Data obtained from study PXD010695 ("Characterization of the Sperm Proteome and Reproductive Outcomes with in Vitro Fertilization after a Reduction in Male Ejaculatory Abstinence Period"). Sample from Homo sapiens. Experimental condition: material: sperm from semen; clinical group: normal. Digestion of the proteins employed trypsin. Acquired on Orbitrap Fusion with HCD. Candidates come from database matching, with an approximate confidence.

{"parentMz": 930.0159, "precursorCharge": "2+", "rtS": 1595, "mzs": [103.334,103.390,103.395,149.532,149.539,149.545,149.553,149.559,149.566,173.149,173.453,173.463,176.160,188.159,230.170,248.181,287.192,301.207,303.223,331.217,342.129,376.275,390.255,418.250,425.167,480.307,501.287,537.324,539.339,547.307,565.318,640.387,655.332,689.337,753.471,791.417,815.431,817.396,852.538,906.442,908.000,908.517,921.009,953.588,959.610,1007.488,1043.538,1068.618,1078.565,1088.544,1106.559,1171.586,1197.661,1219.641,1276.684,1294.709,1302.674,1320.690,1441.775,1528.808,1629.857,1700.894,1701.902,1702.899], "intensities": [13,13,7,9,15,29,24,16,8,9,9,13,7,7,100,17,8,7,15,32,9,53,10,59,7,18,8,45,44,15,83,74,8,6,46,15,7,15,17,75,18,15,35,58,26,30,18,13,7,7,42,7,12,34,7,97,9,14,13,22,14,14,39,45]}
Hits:
- [TMT6plex]-TSFPEDTVITYK[TMT6plex] (99%)
Mass error: +2.3 ppm
Cleavages seen: 11 of 11
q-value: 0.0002
Stretches of unproven order: none
What each peak is: 230.170 (intact tag), 1294.709 (y_9), 565.318 (b_3), 906.442 (b_6), 640.387 (y_3), 418.250 (b_2), 953.588 (y_6), 376.275 (y_1), 753.471 (y_4), 537.324 (a_3), 539.339 (y_2), 1106.559 (b_8), 921.009 (p-H2O²⁺), 1219.641 (b_9), 331.217 (b_1), 1007.488 (b_7), 1528.808 (y_11), 852.538 (y_5), 303.223 (a_1), 791.417 (b_5), 547.307 (b_3-H2O), 1320.690 (b_10), 1441.775 (y_10), 1068.618 (y_7), 1197.661 (y_8), 390.255 (a_2), 342.129 (int PED), 1302.674 (b_10-H2O), 655.332 (int PEDTVI), 1088.544 (b_8-H2O), 1078.565 (a_8)